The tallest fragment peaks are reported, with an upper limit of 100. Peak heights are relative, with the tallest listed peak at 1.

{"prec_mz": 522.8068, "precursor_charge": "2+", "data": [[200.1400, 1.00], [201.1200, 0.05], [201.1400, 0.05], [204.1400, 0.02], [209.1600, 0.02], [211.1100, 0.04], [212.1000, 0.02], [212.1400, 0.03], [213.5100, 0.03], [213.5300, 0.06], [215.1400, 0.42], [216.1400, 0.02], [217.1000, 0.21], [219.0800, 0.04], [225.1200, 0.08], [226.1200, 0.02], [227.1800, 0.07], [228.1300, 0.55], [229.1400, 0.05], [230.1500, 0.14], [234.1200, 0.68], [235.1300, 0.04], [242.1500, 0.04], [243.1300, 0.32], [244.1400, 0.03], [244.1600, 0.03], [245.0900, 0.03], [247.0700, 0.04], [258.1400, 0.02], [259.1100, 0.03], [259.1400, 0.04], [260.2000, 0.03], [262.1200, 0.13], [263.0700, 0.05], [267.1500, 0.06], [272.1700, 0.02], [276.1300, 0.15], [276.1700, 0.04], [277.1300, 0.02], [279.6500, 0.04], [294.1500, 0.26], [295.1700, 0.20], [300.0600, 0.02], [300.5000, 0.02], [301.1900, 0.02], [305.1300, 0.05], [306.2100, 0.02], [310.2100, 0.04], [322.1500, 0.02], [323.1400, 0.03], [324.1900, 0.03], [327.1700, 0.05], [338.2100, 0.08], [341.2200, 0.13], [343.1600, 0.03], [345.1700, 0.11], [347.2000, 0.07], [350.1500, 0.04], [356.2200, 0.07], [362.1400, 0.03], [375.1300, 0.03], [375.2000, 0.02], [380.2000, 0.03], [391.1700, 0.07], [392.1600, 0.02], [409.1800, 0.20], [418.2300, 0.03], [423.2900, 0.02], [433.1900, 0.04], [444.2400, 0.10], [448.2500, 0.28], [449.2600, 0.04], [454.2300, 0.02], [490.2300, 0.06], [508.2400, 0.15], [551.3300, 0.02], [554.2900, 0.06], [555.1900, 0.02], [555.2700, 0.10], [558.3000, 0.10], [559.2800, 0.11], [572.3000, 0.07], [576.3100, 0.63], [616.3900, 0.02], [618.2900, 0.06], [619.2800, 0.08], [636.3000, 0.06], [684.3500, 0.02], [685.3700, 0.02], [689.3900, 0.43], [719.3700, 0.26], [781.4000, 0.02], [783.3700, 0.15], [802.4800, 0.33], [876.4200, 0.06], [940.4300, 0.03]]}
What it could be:
#1 ELLIQTATR	almost certain
Chemical formula: C45H81N13O15; Calculated mass: 1043.5975 Da; Error: +1.5 ppm; Explained intensity: 31%; Backbone bonds with an ion: 6 of 8; Protein: Nucleobindin-1 (Nucb1, Q63083); Residues: 154-162; Protein's organism: Rattus norvegicus; Peptide ends: one end was not made by the enzyme
Peak identities:
- y5, 576.3100
- y6, 689.3900
- a2, 215.1400
- y7, 802.4800
- b2, 243.1300
- y4, 448.2500
- y5-NH3, 559.2800
- y5-H2O, 558.3000
- b2-H2O, 225.1200
- b3-H2O, 338.2100
- y3, 347.2000
- b3, 356.2200
- y2, 276.1700
- y2-NH3, 259.1400
- y5-H2O++, 279.6500

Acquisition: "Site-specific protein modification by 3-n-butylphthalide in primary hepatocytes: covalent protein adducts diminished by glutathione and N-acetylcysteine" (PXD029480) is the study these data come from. Sample source (organism): Rattus norvegicus. The digest was prepared with trypsin. Data were collected on Q Exactive HF-X.